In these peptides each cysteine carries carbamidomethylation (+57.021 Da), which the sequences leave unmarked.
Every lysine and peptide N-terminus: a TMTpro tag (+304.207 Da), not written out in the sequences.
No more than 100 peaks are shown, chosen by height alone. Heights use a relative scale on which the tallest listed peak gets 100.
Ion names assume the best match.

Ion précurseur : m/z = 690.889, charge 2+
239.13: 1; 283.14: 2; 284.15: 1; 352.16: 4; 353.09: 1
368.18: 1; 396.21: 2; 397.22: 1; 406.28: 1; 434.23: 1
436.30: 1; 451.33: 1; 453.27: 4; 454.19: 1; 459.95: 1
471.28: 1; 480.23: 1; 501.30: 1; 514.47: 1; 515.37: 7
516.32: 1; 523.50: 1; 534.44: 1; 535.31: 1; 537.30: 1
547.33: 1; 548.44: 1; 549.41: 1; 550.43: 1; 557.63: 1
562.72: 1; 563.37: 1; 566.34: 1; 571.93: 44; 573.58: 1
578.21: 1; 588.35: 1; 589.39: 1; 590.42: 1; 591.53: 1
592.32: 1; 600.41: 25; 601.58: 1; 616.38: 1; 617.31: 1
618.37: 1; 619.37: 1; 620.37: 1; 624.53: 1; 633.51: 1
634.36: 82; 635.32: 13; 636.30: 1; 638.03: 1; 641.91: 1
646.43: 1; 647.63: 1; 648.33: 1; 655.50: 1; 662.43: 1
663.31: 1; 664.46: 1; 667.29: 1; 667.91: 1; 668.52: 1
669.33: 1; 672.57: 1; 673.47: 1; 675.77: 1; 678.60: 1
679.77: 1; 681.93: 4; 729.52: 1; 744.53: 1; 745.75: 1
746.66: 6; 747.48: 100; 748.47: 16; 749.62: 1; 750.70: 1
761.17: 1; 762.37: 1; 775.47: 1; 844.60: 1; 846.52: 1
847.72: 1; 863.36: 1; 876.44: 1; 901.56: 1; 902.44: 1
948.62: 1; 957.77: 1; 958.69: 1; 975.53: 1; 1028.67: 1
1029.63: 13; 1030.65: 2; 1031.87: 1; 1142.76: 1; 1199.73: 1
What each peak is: 352.16 [y3 +LGY], 1029.63 [b7], 634.36 [y6 or b3], 747.48 [b4 or y7], 681.93 [precursor-H2O++], 353.09 [y3 isotope], 1030.65 [b7 isotope]
Assignment: TEVLPGQLGY
Estimated confidence: 75%

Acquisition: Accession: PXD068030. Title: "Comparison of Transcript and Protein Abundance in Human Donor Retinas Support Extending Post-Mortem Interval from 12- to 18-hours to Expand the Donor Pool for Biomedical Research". The sample derives from Homo sapiens. The study tested whether extending the post-mortem interval from 12 to 18 hours changes transcript and protein abundance in human donor retinas. Paired eyes from 7 donors were used: the right eye retina was preserved at 12 hours and the left eye at 18 hours. Proteins were measured by TMTpro 16-plex quantitative proteomics, with all samples in one multiplex split into high-pH fractions. Sample details: material: retina (macular punch inferior to fovea); mixed in multiplex: post-mortem interval 12 h and 18 h, 7 donors; fraction: high pH fraction 21% acetonitrile. The protein sample was treated with trypsin for digestion. Which instrument and fragmentation? Orbitrap Eclipse and CID. The fragment scans are low resolution (about ±0.5 m/z).